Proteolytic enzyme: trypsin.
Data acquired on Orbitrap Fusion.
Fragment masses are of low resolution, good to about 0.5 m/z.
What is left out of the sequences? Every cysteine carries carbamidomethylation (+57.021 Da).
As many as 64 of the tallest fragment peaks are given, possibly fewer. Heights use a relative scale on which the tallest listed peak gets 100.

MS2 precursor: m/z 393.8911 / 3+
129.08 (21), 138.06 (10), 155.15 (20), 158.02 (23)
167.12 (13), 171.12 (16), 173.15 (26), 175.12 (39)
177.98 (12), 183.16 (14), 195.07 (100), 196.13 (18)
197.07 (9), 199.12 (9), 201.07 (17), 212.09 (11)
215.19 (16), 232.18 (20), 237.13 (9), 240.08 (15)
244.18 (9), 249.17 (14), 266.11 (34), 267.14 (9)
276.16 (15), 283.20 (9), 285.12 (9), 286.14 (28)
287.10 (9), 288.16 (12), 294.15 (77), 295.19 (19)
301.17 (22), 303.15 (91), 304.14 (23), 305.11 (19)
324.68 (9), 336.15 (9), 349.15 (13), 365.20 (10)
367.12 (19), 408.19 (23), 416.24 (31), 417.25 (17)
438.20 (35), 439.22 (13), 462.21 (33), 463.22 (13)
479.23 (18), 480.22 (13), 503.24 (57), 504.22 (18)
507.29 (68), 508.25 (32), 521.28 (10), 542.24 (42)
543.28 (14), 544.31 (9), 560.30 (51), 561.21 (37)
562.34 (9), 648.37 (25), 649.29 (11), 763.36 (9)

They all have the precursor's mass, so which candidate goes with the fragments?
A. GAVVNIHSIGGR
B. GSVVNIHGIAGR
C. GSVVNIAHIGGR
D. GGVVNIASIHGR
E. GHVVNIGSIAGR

Chosen: E (GHVVNIGSIAGR). The number of matched b and y ions is 4 for A, 8 for B, 4 for C, 4 for D and 11 for E.

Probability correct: 0.99
Peak labels: 167.12 a2, 175.12 y1, 195.07 b2, 232.18 y2, 266.11 a3, 276.16 b3-18, 285.12 y3-18, 286.14 y3-17, 294.15 b3, 303.15 y3, 365.20 a4, 416.24 y4, 479.23 a5, 503.24 y5, 504.22 y5 isotope, 507.29 b5, 560.30 y6